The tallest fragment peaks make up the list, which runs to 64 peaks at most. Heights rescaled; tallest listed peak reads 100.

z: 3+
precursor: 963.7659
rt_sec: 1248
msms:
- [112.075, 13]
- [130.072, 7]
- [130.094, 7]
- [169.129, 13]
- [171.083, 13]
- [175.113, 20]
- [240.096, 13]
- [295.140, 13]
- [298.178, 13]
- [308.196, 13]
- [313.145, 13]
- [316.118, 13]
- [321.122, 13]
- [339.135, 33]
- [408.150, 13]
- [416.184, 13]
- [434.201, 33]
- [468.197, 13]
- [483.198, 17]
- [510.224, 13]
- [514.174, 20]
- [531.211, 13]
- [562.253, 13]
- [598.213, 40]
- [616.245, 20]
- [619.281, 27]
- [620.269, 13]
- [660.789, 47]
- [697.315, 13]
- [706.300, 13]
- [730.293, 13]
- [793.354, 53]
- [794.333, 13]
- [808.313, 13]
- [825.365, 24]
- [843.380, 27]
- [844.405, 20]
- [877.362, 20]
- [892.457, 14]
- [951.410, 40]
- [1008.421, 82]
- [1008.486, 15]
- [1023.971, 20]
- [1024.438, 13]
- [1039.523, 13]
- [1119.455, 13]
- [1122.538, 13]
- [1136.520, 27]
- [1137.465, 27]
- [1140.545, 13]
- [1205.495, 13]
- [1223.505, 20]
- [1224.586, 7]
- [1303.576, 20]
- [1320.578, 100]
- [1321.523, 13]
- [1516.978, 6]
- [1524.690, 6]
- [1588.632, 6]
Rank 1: EASSSGNPLPVTSGGNNPSQGGTSSGGASGDR
Match probability: 0.90
Calculated monoisotopic mass: 2888.2769 Da
Error: -0.3 ppm
Share of listed intensity explained: 56%
Bonds covered: 13 of 31
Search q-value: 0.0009
Protein match: DNA damage-inducible protein 1 (LOC101491773, A0A1S2Y6J9)
Location: 339-370
Organism: Cicer arietinum
Explained peaks:
308.20: internal-PLP
416.18: y4-H2O
434.20: y4
562.25: y6
619.28: y7
660.79: y15++
706.30: y8
730.29: b8
793.35: y9
794.33: y18-H2O++
825.37: b9-H2O
843.38: b9
877.36: y10-NH3
951.41: y11
1008.42: y12
1023.97: y23++
1039.52: b11
1119.46: y13-NH3
1122.54: b12-H2O
1140.55: b12
1205.50: y14-H2O
1223.51: y14
1303.58: y15-NH3
1320.58: y15
1588.63: y18-NH3

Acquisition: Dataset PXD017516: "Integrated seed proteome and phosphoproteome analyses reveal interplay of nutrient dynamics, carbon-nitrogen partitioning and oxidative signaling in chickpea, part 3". Species of origin: Cicer arietinum. Phosphoproteome study of chickpea seeds across three sequential developmental phases (nutrient synthesis, accumulation and utilization), spanning the photoheterotrophic developing seed to mature and germinating seeds. TiO2-enriched phosphopeptides from each phase were analysed in triplicate. The peptides result from digestion with trypsin. The instrument was TripleTOF 6600.